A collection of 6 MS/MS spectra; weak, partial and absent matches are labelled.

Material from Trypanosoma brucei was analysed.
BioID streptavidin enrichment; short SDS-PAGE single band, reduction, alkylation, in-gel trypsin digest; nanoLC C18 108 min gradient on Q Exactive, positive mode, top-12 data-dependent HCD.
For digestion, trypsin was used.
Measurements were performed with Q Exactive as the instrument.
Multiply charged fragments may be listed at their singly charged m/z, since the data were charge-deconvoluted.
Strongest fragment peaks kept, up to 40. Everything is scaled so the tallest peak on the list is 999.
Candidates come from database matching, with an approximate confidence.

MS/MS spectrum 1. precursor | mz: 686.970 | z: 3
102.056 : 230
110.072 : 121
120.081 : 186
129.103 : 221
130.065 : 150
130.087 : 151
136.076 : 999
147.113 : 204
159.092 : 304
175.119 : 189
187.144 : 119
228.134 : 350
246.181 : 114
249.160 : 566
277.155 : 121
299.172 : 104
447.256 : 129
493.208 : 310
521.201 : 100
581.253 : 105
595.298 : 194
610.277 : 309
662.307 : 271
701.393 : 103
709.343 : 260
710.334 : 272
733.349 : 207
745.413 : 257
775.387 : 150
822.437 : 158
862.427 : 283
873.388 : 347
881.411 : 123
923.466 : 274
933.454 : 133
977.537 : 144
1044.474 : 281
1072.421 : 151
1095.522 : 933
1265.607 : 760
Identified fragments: immonium E at 102.056 | immonium H at 110.072 | immonium Y at 136.076 | immonium W at 159.092 | y(1) at 175.119 | y(4) at 595.298 | y(5) at 710.334 | y(6) at 873.388 | b(9) at 1072.421
ID: LHESMTDEELYDYAWR at M+1, 90%
Molecular formula: C91H128N22O31S | Protein's organism: Trypanosoma brucei

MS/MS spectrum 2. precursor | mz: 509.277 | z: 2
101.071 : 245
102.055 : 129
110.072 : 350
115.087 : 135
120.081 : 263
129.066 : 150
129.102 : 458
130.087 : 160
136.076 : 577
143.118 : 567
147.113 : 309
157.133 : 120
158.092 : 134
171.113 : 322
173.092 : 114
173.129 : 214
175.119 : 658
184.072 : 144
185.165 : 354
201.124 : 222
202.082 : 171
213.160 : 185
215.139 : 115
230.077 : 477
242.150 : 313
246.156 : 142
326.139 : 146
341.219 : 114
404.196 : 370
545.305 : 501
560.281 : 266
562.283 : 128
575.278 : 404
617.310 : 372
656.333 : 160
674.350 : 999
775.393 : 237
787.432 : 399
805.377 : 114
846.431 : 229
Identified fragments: a(2) at 143.118 | y(1)-NH3 at 158.092 | b(2) at 171.113 | y(1) at 175.119 | b(3) at 242.150 | y(5) at 575.278 | y(7) at 775.393 | y(8) at 846.431
ID: GIASISPTDR at M+1, 45%

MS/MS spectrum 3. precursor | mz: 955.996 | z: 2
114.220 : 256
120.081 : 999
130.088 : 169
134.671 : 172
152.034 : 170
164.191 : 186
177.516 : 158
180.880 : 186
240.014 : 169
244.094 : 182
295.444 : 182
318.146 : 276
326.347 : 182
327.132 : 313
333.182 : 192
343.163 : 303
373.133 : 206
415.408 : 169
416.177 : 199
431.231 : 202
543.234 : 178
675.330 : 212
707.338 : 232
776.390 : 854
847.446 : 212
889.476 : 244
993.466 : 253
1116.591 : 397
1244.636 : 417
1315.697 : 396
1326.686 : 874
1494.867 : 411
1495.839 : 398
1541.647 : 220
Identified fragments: immonium F at 120.081 | b(3)-H2O at 318.146 | b(4)-H2O at 431.231 | y(7) at 675.330 | y(8) at 776.390 | y(9) at 889.476 | y(11) at 1116.591 | y(12) at 1244.636 | y(13) at 1315.697
ID: FTSLFAQNLLTGAVESGR, 90%
Molecular formula: C85H135N23O27 | Protein's organism: Trypanosoma brucei

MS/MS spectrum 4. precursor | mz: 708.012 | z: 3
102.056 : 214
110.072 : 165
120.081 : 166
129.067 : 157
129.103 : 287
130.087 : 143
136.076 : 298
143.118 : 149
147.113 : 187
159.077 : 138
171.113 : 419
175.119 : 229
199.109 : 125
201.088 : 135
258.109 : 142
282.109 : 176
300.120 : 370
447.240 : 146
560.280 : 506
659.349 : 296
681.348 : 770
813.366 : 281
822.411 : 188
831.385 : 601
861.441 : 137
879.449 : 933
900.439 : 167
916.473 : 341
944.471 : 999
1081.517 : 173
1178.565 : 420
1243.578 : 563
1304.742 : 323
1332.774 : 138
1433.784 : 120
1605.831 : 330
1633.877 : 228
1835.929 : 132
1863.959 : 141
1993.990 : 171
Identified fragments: immonium E at 102.056 | immonium H at 110.072 | y(1)-H2O at 129.103 | y(1)-NH3 at 130.087 | immonium Y at 136.076 | y(1) at 147.113 | int(PT-CO) at 171.113 | int(PT) at 199.109 | int(PSD-H2O) at 282.109 | int(PSD) at 300.120 | y(3) at 447.240 | y(5) at 681.348 | b(7)-H2O at 813.366 | b(7) at 831.385 | y(7)-H2O at 861.441 | y(7) at 879.449 | a(8) at 916.473 | b(8) at 944.471 | y(9) at 1081.517 | y(10) at 1178.565 | b(11) at 1243.578
ID: (+27.99)-STIERDTLPSDPTPHHYK, 15%; alternatively S(+27.99)TIERDTLPSDPTPHHYK, 10%; alternatively STIERDT(+27.99)LPSDPTPHHYK, 5%; alternatively ST(+27.99)IERDTLPSDPTPHHYK, 5%
The doubt is over which residue is modified.

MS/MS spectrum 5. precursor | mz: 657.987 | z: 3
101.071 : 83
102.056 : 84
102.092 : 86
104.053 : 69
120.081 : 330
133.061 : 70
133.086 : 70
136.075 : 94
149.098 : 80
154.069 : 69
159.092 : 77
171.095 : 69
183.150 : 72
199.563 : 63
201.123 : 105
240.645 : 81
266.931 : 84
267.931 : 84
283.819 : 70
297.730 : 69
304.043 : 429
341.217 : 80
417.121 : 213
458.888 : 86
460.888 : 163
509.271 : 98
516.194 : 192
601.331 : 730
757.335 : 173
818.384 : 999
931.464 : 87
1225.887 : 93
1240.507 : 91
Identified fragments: immonium Q at 101.071 | immonium E at 102.056 | b(2) at 304.043 | int(IVQ) at 341.217 | b(3) at 417.121 | b(4) at 516.194 | y(5) at 601.331 | b(6) at 757.335 | y(7) at 818.384 | y(8) at 931.464
ID: C(+39.99)C(+57.02)IVQLVNAIGC(+57.02)PIESR, 40%

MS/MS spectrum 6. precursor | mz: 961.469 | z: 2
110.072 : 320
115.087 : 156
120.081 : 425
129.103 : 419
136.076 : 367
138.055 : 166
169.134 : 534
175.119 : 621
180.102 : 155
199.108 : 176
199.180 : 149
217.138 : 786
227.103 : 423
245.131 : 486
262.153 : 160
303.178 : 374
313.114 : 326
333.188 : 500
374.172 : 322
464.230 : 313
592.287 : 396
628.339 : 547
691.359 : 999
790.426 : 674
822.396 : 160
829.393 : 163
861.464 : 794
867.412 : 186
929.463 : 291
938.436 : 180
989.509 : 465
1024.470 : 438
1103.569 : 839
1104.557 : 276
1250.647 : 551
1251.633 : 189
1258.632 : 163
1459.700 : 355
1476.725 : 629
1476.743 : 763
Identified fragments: immonium F at 120.081 | y(1) at 175.119 | int(PQ(+0.98)-CO) at 199.108 | a(2) at 217.138 | int(PQ(+0.98)) at 227.103 | b(2) at 245.131 | y(2) at 262.153 | y(3) at 333.188 | int(PQ(+0.98)F) at 374.172 | y(4) at 464.230 | y(5) at 592.287 | y(6) at 691.359 | y(7) at 790.426 | y(8) at 861.464 | y(9) at 989.509 | y(10) at 1103.569 | y(11) at 1250.647 | y(13)-NH3 at 1459.700 | y(13) at 1476.725
ID: LMSNPQ(+0.98)FNQAVVQMASR, 50%; alternatively LMSNPQFN(+0.98)QAVVQMASR, 40%
The doubt is over which residue is modified.
Protein's organism: Trypanosoma brucei